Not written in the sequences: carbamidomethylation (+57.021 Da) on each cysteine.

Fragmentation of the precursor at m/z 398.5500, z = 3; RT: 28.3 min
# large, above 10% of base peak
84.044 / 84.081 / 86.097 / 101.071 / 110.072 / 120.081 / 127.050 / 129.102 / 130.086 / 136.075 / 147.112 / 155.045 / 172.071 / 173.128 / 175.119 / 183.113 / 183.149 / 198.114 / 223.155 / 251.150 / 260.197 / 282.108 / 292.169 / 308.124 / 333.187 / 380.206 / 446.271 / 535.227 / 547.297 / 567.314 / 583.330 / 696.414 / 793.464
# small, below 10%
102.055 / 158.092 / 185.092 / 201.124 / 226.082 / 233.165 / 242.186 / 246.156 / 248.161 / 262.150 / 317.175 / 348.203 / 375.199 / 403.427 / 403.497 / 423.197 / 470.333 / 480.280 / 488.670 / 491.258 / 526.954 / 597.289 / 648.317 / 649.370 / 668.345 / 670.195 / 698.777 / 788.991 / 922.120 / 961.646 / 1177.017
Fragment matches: 175.119 y1 +R; 262.150 y2 +S; 333.187 y3 +A; 446.271 y4 +I; 583.330 y5 +H; 292.169 y5(2+); 696.414 y6 +L; 793.464 y7 +P; 172.071 b2 +GN; 158.092 y1-NH3; 155.045 b2-NH3; 223.155 internal LH-CO; 251.150 internal LH; 348.203 internal PLH; 84.044 imm(Q-NH3); 86.097 imm(L/I); 101.071 imm(Q); 110.072 imm(H)
Proposed peptide: GNQTPLHIASR [secure]
Modifications: none
Chemical formula: C50H84N18O16
Theoretical neutral mass: 1192.6313 Da
Share of listed intensity explained: 54%
Bond coverage: 8 of 10
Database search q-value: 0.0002
Residues the ladder does not order: G1-N2, Q3-T4

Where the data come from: Sampled organism(s): Schistosoma mansoni. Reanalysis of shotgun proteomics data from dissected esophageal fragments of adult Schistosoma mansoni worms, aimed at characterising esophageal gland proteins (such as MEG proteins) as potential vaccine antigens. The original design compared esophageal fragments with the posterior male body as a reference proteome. The proteins had been digested by trypsin. Instrument: Q Exactive HF.